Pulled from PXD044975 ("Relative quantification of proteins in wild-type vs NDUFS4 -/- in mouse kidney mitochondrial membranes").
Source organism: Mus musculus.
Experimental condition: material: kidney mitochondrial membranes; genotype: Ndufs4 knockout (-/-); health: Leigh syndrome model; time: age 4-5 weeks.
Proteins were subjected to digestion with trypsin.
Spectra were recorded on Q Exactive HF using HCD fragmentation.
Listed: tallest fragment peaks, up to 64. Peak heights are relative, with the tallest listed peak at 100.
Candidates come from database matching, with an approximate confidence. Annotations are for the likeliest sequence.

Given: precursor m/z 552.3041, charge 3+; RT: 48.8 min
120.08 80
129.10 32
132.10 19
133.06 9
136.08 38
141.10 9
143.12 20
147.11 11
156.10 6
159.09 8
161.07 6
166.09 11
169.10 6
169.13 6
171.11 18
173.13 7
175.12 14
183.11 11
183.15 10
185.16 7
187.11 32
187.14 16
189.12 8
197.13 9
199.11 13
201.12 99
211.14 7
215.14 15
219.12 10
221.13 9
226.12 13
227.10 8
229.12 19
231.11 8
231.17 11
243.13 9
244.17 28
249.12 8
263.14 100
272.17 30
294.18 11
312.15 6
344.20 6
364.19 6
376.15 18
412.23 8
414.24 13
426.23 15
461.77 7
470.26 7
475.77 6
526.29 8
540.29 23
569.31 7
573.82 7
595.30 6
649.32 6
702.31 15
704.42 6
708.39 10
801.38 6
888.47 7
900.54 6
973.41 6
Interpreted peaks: 166.09 [y1], 263.14 [y2], 364.19 [y3], 229.12 [b2], 376.15 [b3], 540.29 [b9^2], 312.15 [b3-64], 201.12 [a2], 120.08 [imm. F]
Putative IDs: {"DIM[Oxidation]VTIRPHVLTPF": 0.70}
Neutral mass: 1653.890 Da